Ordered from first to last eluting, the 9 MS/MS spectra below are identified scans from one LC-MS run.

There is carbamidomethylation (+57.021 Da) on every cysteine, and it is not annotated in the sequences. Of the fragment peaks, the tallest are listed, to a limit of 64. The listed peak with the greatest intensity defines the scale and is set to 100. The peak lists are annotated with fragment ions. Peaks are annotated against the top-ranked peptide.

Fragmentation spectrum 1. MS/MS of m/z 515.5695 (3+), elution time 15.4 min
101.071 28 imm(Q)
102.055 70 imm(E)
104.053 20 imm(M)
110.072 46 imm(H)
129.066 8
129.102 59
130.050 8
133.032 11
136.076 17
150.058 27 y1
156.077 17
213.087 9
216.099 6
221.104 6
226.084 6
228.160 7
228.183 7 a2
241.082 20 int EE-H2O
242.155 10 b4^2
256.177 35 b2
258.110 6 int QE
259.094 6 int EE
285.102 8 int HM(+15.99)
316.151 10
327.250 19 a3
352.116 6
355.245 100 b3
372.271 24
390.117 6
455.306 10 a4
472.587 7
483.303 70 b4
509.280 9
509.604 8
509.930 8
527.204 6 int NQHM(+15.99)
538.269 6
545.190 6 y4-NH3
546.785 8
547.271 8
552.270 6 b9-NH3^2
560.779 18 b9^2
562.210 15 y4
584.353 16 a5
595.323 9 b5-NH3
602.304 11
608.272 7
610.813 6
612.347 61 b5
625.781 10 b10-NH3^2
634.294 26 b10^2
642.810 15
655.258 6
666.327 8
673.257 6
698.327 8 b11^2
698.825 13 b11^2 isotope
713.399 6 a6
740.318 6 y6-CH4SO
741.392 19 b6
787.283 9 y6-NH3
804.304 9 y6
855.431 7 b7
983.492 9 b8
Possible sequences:
1. RVVQEENQHM(+15.99)QM, near certain

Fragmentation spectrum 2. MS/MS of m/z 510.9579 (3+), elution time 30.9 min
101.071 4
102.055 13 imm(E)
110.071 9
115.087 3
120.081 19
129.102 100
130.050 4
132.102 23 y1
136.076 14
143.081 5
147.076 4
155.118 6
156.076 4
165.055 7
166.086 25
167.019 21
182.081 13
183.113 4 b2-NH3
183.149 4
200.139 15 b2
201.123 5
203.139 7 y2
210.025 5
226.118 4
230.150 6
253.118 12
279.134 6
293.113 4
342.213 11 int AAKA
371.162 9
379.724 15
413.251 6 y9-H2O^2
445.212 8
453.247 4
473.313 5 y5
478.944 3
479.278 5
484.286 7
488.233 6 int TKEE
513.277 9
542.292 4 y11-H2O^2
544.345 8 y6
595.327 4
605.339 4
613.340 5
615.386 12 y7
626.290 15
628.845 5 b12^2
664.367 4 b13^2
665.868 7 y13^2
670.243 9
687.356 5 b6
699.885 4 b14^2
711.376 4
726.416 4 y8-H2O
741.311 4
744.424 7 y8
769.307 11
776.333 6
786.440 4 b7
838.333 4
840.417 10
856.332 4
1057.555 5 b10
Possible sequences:
1. AKTKEEVEAAKAAAL isolated at M+1, near certain

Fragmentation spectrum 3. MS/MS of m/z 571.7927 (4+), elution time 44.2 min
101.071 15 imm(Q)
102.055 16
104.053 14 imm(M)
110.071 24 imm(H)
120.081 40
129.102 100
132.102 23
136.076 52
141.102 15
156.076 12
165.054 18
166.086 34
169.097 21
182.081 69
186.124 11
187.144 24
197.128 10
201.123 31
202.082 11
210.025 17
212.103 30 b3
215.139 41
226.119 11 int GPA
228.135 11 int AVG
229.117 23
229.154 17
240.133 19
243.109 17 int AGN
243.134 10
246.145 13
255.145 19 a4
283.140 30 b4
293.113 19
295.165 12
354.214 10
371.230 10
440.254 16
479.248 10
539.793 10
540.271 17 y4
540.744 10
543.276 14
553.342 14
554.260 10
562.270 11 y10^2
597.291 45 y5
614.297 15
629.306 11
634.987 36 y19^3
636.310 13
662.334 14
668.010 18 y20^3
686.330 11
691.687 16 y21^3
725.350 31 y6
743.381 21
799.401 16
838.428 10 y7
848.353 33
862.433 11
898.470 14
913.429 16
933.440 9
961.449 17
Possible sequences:
1. GGPAVGPRGNLGAGNGNLQGPRHM, very likely

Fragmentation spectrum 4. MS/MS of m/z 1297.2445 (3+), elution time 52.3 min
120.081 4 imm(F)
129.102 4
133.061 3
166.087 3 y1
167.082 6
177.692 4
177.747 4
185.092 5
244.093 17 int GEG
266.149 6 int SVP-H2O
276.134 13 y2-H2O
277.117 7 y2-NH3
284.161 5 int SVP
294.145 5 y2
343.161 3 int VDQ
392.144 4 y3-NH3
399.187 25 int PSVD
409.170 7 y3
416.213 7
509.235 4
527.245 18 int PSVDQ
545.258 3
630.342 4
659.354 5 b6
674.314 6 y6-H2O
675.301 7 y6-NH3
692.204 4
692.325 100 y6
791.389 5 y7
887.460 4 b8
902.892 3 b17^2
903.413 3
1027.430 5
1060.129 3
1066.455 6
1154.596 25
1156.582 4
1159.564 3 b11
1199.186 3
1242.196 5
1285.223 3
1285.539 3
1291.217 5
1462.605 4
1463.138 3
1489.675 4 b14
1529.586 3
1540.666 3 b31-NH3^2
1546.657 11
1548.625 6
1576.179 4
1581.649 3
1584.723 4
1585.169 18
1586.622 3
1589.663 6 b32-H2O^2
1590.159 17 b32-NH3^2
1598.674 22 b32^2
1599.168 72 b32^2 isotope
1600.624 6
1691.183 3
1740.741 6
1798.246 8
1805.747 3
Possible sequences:
1. VMKKGDVEGSQSQDEGEGSGESERGSGSQSSVPSVDQF isolated at M+2, very likely

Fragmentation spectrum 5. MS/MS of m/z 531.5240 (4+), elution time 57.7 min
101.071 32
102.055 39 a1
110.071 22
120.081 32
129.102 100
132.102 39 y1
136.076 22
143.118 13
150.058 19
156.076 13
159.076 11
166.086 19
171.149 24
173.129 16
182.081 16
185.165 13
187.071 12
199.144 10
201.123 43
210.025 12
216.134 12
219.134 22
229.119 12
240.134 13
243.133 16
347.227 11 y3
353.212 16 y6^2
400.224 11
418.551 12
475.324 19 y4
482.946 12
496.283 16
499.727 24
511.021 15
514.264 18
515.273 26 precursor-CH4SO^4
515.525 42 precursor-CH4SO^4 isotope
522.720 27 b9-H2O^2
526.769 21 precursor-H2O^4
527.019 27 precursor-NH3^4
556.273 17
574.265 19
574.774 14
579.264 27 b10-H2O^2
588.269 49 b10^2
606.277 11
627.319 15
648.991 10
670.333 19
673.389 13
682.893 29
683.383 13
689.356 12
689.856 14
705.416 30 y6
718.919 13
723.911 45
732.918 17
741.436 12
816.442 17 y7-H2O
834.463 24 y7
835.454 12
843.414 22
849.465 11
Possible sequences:
1. ERM(+15.99)KGEAEDILETEKSKL isolated at M+1, very likely

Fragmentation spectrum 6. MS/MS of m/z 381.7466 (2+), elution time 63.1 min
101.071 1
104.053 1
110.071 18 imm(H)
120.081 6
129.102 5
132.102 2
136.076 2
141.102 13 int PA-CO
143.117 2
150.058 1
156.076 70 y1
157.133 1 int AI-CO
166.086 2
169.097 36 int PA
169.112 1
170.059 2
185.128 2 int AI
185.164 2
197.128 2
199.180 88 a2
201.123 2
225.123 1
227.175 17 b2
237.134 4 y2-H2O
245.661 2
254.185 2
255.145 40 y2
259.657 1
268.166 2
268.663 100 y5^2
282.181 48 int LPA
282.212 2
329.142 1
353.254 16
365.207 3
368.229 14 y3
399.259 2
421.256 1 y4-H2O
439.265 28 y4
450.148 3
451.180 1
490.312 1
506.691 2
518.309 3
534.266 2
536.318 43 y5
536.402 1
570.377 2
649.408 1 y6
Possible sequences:
1. LLPAIVH, very likely
2. IIPAIVH, long shot

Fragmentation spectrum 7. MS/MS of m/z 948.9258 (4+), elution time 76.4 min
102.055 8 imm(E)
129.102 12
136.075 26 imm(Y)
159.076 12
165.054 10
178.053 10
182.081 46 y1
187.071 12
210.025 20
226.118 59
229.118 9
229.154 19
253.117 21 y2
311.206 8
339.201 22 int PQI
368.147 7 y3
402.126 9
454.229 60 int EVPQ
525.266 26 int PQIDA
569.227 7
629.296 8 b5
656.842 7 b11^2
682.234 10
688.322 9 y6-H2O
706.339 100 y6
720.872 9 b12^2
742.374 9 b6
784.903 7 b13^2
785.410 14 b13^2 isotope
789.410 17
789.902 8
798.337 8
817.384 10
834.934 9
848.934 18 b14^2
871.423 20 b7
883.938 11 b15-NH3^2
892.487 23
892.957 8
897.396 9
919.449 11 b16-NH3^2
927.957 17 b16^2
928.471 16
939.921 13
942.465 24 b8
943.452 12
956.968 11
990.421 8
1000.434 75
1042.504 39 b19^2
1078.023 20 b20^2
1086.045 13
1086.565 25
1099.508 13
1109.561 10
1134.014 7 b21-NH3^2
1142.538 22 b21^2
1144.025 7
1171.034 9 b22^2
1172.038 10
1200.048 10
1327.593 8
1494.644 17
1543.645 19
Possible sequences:
1. RSQQELEAKLEQQQSAGGDAEGGGDDGDEVPQIDAY isolated at M+2, very likely

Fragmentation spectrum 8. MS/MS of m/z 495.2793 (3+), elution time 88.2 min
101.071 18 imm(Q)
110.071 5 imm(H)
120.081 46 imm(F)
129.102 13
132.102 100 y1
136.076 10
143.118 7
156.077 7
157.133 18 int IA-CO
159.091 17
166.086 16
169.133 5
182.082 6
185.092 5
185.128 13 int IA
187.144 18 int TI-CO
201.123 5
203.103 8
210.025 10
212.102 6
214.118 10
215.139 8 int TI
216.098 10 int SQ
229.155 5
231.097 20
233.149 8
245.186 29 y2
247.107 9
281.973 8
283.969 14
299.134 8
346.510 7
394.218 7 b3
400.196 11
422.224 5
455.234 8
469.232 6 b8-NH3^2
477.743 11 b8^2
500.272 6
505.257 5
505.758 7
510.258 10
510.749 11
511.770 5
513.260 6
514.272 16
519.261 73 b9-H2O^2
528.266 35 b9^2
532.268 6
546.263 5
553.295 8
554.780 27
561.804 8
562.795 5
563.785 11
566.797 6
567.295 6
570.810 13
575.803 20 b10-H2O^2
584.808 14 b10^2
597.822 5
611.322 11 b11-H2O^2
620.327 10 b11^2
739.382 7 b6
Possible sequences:
1. HNK(+14.02)PTFSQTIALL, very likely

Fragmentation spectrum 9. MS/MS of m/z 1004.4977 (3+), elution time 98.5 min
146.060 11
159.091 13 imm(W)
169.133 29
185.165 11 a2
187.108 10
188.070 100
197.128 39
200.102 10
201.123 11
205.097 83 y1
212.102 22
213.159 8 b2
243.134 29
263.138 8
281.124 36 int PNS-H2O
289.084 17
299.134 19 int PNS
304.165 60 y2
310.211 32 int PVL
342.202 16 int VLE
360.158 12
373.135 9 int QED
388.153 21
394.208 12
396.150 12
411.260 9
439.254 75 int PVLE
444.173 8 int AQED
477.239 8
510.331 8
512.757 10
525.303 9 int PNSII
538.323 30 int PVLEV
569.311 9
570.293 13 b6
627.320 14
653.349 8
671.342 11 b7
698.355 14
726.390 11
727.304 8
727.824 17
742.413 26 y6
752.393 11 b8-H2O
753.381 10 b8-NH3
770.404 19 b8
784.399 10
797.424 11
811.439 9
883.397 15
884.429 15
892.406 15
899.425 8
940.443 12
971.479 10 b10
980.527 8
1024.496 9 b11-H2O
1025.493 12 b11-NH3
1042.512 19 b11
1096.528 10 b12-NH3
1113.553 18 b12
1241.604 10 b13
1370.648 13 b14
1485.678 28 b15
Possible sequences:
1. VIGANDTVNSAAQEDPNSIIAGMPVLEVW isolated at M+1, very likely

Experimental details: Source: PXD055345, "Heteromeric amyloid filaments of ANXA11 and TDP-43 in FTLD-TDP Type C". Sampled organism(s): Homo sapiens. Experimental condition: material: prefrontal cortex, sarkosyl-insoluble filament extract; clinical group: FTLD-TDP type C; extract: sarkosyl-insoluble, chymotrypsin digest; fraction: 1. Digestion was done with chymotrypsin. The mass spectrometer used was Q Exactive Plus, with HCD as the fragmentation method.